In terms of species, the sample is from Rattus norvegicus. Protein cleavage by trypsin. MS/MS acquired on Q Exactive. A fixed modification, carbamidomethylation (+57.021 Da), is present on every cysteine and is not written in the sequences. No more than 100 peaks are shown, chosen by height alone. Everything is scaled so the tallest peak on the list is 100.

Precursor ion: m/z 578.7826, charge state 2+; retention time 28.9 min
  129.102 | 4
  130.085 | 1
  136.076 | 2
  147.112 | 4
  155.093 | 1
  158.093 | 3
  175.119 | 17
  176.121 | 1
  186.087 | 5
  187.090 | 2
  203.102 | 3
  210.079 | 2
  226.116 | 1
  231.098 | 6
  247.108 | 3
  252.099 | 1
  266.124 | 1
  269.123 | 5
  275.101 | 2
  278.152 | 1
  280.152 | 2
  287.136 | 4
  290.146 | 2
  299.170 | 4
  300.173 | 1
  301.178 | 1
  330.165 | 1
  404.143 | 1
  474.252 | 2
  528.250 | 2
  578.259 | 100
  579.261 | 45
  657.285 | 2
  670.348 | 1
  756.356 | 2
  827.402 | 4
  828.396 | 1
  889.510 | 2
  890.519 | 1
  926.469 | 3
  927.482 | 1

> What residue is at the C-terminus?
Arginine, symbol R.

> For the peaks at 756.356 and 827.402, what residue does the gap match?
The gap amounts to 71.046; the matching residue is alanine (A) at residue mass 71.037.

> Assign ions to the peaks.
y1 = 175.12; b2 = 231.10; y7 = 827.40; y2-NH3 = 287.14; y1-NH3 = 158.09; a2 = 203.10; y8 = 926.47; y6 = 756.36; y5 = 657.29; y4 = 528.25; y1 isotope = 176.12; b3 = 330.17

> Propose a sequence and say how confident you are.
{"TEVAVESHER": "confident"}

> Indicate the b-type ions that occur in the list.
b2 and b3.

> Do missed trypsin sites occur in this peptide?
Missed sites: 0.